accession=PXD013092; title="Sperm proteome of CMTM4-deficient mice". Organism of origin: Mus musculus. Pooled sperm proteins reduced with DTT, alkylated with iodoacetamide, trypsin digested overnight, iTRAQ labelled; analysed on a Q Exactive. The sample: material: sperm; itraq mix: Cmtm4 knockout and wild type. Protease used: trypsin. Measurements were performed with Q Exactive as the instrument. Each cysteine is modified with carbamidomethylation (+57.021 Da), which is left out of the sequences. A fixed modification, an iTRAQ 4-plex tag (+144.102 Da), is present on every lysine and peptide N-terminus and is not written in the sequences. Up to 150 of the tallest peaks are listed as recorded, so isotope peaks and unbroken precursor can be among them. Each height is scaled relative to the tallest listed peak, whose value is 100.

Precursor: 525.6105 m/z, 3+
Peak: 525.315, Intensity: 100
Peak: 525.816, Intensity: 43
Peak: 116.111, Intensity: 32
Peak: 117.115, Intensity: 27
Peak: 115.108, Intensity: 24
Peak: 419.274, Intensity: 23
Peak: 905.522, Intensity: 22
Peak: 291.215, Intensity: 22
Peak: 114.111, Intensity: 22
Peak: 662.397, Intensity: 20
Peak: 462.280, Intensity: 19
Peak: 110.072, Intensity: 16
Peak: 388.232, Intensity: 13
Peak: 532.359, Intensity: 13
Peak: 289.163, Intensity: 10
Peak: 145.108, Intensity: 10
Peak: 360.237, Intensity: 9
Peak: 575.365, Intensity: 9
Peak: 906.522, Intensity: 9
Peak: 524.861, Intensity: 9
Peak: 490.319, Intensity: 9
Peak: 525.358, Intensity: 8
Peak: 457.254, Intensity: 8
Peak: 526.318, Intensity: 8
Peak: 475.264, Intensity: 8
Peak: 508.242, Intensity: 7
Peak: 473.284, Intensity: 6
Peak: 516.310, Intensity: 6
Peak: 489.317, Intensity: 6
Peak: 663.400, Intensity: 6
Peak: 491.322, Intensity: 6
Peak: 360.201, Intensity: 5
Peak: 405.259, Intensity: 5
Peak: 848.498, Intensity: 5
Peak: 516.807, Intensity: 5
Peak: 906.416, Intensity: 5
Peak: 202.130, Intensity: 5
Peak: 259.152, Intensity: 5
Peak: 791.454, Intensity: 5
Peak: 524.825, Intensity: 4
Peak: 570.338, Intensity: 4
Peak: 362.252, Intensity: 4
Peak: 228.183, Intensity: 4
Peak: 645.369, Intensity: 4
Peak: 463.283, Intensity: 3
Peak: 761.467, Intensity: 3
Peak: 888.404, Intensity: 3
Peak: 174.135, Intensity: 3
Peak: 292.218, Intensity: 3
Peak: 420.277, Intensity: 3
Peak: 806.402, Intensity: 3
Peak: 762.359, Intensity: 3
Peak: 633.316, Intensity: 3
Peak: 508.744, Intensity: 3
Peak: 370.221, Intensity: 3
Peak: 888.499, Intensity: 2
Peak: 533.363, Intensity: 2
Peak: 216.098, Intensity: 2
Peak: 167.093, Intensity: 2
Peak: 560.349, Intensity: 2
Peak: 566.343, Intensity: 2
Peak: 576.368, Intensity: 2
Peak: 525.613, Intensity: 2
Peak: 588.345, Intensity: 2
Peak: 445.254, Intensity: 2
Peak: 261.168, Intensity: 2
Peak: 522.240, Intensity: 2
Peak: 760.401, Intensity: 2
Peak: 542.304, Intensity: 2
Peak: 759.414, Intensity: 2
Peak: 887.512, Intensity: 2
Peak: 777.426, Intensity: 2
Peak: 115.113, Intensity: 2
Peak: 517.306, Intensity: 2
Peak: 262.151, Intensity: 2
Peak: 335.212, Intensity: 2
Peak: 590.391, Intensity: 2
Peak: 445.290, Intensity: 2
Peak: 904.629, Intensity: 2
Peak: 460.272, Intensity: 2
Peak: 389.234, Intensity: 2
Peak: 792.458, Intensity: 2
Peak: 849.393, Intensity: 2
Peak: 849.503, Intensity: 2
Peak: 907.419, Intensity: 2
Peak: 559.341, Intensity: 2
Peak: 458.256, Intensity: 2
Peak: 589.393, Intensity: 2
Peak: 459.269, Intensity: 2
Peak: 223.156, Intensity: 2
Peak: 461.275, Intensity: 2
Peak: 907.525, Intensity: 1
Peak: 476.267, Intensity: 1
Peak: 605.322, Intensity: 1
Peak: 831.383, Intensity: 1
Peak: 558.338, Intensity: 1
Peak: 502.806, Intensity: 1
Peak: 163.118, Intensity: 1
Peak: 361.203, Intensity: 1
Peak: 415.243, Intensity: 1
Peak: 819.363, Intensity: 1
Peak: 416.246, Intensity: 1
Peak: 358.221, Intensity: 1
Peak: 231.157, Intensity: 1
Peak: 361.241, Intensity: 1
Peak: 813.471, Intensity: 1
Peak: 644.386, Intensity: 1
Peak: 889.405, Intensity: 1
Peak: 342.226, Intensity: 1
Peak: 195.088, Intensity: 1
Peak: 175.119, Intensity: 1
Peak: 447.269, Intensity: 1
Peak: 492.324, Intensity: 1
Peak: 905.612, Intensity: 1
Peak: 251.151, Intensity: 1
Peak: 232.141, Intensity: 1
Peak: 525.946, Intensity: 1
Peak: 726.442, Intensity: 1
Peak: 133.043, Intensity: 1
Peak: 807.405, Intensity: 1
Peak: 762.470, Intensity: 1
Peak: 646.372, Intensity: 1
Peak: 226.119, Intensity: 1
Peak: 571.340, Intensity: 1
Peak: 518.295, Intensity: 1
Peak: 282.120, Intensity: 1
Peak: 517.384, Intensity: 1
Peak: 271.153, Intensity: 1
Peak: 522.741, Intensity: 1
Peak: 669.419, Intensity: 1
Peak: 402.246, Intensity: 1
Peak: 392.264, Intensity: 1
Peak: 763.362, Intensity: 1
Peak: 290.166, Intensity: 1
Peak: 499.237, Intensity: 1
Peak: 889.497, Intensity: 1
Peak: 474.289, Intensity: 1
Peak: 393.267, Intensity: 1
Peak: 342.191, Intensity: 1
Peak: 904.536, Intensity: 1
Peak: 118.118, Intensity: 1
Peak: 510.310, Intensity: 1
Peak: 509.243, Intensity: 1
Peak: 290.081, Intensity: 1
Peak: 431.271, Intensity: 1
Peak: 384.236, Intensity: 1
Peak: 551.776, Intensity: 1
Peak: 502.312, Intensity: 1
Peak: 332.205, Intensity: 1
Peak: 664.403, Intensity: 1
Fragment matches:
116.111 reporter
117.115 reporter
115.108 reporter
419.274 y(3)
291.215 y(1)
114.111 reporter
110.072 Imm-H
532.359 y(4)
145.108 whole tag
473.284 b(3)
360.201 b(2)
906.416 b(7)
362.252 y(2)
888.404 b(7)-H2O
292.218 y(1) M+1
420.277 y(3) M+1
762.359 b(5)
633.316 b(4)
533.363 y(4) M+1
525.613 precursor^3
522.240 b(8)^2
115.113 reporter
335.212 y(5)^2
445.290 a(3)
849.393 b(6)
907.419 b(7) M+1
605.322 a(4)
831.383 b(6)-H2O
361.203 b(2) M+1
813.471 y(7)
889.405 b(7)-H2O M+1
232.141 b(1)
525.946 precursor^3 M+1
726.442 y(6)
133.043 Imm-C(cam)
282.120 internal SGH
522.741 b(8)^2 M+1
669.419 y(5)
402.246 y(3)-NH3
763.362 b(5) M+1
474.289 b(3) M+1
342.191 b(2)-H2O
118.118 reporter M+1
551.776 y(9)^2
332.205 a(2)
Peptide: SQLCESGHLGAK (prob. 0.99)
Error: -1.9 ppm
Matched intensity: 35%
Backbone bonds with an ion: 11 of 11
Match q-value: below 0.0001
Protein: KUNITZ5 (Spint5, Q32ZM2)